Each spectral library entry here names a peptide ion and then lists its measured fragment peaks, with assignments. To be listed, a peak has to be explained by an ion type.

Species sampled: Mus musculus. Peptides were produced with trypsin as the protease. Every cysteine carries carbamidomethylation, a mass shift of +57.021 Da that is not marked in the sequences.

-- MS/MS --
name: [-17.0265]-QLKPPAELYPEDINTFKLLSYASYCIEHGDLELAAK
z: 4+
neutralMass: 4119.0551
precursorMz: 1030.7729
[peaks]
110.072, 11.5 (imm H) / 120.081, 25.3 (imm F)
129.102, 100.0 (y1-H2O) / 130.086, 14.7 (y1-NH3)
133.043, 7.8 (imm C(cam)) / 136.076, 39.6 (imm Y)
147.113, 31.8 (y1) / 218.150, 19.4 (y2)
289.187, 16.7 (y3) / 342.130, 13.9 (internal PED)
395.191, 9.0 (internal PPAE) / 402.272, 11.9 (y4)
450.271, 16.7 (b4) / 477.257, 14.7 (y9++)
569.258, 9.0 (internal PEDIN) / 618.359, 7.9 (b6)
644.396, 7.2 (y6) / 671.343, 16.3 (internal PPAELY)
803.383, 7.3 (y14++) / 816.447, 25.5 (y8)
838.911, 8.0 (y15++) / 846.929, 7.1 (b15++)
860.482, 19.4 (b8) / 920.441, 6.9 (y16++)
942.723, 19.2 (y33++++) / 942.969, 59.4 (y33++++ iso1)
943.219, 53.6 (y33++++ iso2) / 953.504, 19.4 (y9)
963.948, 23.2 (y17++) / 1020.487, 17.3 (y18++)
1023.550, 38.8 (b9) / 1041.049, 8.3 (b18++)
1077.033, 17.9 (y19++) / 1082.542, 19.2 (y10)
1141.082, 11.9 (y20++) / 1214.625, 12.6 (y21++)
1256.617, 7.2 (y33+++) / 1355.658, 7.5 (y12)
1364.675, 14.9 (b12)
Confidence in the match: almost certain

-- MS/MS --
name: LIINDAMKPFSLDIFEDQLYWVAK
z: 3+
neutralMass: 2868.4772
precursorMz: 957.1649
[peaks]
120.081, 26.4 (imm F) / 129.102, 36.4 (y1-H2O)
130.086, 9.1 (y1-NH3) / 136.075, 3.8 (imm Y)
147.113, 17.5 (y1) / 159.092, 9.2 (imm W)
199.180, 100.0 (a2) / 200.139, 7.2 (y2-H2O)
201.122, 9.5 (y2-NH3) / 217.132, 6.0 (internal PF-CO)
218.150, 36.6 (y2) / 227.175, 82.2 (b2)
228.134, 8.2 (internal IN) / 230.076, 7.5 (internal ND)
244.092, 7.0 (internal DQ) / 245.128, 4.4 (internal PF)
249.122, 5.2 (internal FE-CO) / 258.159, 5.1 (internal WV-CO)
260.143, 6.5 (internal MK) / 277.118, 11.2 (internal FE)
286.153, 4.9 (internal WV) / 301.114, 24.3 (internal NDA)
316.151, 4.9 (internal SLD) / 317.218, 25.4 (y3)
332.159, 5.3 (internal PFS) / 340.260, 6.5 (b3)
343.160, 13.0 (internal IND) / 350.149, 9.5 (internal YW)
355.125, 6.2 (internal EDQ-H2O) / 373.135, 5.2 (internal EDQ)
392.144, 5.8 (internal FED) / 414.198, 13.3 (internal INDA)
432.154, 12.4 (internal NDAM) / 445.247, 3.2 (internal PFSL)
449.217, 5.1 (internal YWV) / 463.231, 4.2 (internal LYW)
503.297, 39.4 (y4) / 520.244, 4.6 (internal DQLY)
552.302, 3.1 (b5-NH3) / 560.271, 17.7 (internal PFSLD)
569.327, 3.9 (b5) / 623.342, 5.0 (b6-NH3)
640.362, 5.1 (b6) / 666.359, 27.6 (y5)
729.890, 7.1 (b13++) / 730.391, 7.8 (b13++ iso1)
771.413, 6.0 (b7) / 779.449, 11.5 (y6)
820.420, 6.2 (y13++) / 899.498, 3.7 (b8)
907.505, 9.3 (y7) / 1022.528, 20.2 (y8)
1133.565, 3.1 (y9-H2O) / 1151.576, 23.5 (y9)
1298.643, 25.4 (y10) / 1299.645, 28.9 (y10 iso1)
1411.714, 5.9 (y11) / 1458.763, 12.7 (b13)
1459.776, 15.0 (b13 iso1) / 1526.747, 5.5 (y12)
1970.987, 3.3 (y16)
Confidence in the match: almost certain

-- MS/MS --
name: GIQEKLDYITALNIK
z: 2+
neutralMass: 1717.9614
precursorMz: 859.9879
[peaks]
101.071, 71.2 (imm Q) / 129.102, 100.0 (y1-H2O)
130.086, 26.7 (y1-NH3) / 136.076, 56.5 (imm Y)
143.118, 61.4 (a2) / 147.113, 56.3 (y1)
171.113, 38.7 (b2) / 260.197, 31.3 (y2)
282.147, 11.5 (b3-NH3) / 299.171, 81.1 (b3)
357.213, 24.2 (y3-NH3) / 374.240, 47.2 (y3)
386.206, 14.4 (internal QEK) / 428.210, 23.7 (b4)
487.328, 30.8 (y4) / 556.308, 46.1 (b5)
558.362, 23.8 (y5) / 572.308, 12.1 (b10-H2O++)
607.827, 16.3 (b11-H2O++) / 651.391, 11.8 (b6-H2O)
659.415, 36.7 (y6) / 669.393, 33.3 (b6)
765.933, 21.8 (y13-H2O++) / 766.429, 35.9 (y13-NH3++)
772.495, 19.6 (y7) / 784.426, 18.8 (b7)
935.565, 23.5 (y8) / 947.481, 21.2 (b8)
1050.582, 47.8 (y9) / 1060.577, 13.4 (b9)
1163.667, 50.5 (y10) / 1232.669, 13.8 (b11)
1291.760, 22.1 (y11) / 1420.815, 13.0 (y12)
Confidence in the match: almost certain

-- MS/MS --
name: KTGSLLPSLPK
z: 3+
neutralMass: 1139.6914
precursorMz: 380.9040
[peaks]
101.108, 2.3 (a1) / 129.102, 40.5 (y1-H2O)
130.086, 10.1 (y1-NH3) / 147.113, 19.5 (y1)
157.097, 4.5 (internal PS-CO) / 167.081, 11.9 (internal PS-H2O)
173.128, 5.5 (internal SL-CO) / 183.149, 2.2 (internal LP-CO)
185.091, 12.7 (internal PS) / 201.123, 4.9 (internal SL)
211.144, 2.2 (internal LP) / 226.155, 16.8 (y2-H2O)
228.098, 5.7 (internal TGS-H2O) / 230.149, 3.9 (b2)
240.135, 4.0 (internal GSL-H2O) / 244.165, 100.0 (y2)
246.108, 4.7 (internal TGS) / 258.144, 2.7 (internal GSL)
271.171, 42.1 (y5++) / 280.165, 14.8 (internal LPS-H2O)
298.176, 10.0 (internal LPS) / 356.192, 6.2 (b4-H2O)
357.249, 10.7 (y3) / 359.190, 15.2 (internal TGSL)
374.203, 7.9 (b4) / 395.230, 4.8 (internal PSLP)
426.271, 2.5 (y4-H2O) / 444.280, 16.1 (y4)
459.292, 14.8 (a5) / 469.277, 33.0 (b5-H2O)
487.287, 67.3 (b5) / 523.324, 5.4 (y5-H2O)
541.334, 70.7 (y5) / 572.380, 4.4 (a6)
582.361, 3.0 (b6-H2O) / 600.372, 6.2 (b6)
Confidence in the match: almost certain